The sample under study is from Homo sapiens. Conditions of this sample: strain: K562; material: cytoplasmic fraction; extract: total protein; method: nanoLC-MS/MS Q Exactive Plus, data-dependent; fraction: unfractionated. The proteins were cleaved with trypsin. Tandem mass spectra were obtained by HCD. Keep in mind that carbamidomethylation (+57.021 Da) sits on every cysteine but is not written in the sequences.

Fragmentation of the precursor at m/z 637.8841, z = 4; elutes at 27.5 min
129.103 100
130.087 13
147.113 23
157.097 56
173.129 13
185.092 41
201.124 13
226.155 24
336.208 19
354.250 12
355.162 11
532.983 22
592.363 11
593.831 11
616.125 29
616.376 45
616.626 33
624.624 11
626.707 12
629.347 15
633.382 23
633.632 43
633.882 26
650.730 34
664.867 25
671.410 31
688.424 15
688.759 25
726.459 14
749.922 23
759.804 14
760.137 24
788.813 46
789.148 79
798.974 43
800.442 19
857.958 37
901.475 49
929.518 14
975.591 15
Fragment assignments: y1 = 147.113; y6 = 671.410; y6^2+ = 336.208; y15^2+ = 798.974; y15^3+ = 532.983; y18^2+ = 975.591; y18^3+ = 650.730; y19^3+ = 688.424; y21^3+ = 759.804; y22^3+ = 788.813; y23^4+ = 616.125; b2 = 185.092; b18^3+ = 626.707; y1-H2O = 129.103; y1-NH3 = 130.087; b4-H2O = 355.162; a2 = 157.097; parent-H2O^4+ = 633.382; parent-NH3^4+ = 633.632; internal PK = 226.155; internal PKK = 354.250; y23^4+ isotope = 616.376; y23^4+ 2nd isotope = 616.626; parent-NH3^4+ isotope = 633.882; y19^3+ isotope = 688.759; y21^3+ isotope = 760.137; y22^3+ isotope = 789.148
Top hit: SPSTLLPKKPTAIKTEGKPAEVKK
Confidence: 0.90
PTMs: none
Formula: C115H202N30O34
Theoretical neutral mass: 2547.5000 Da
Precursor mass error: +2.9 ppm
Intensity explained: 77%
Bonds covered: 8 of 23
Species: Homo sapiens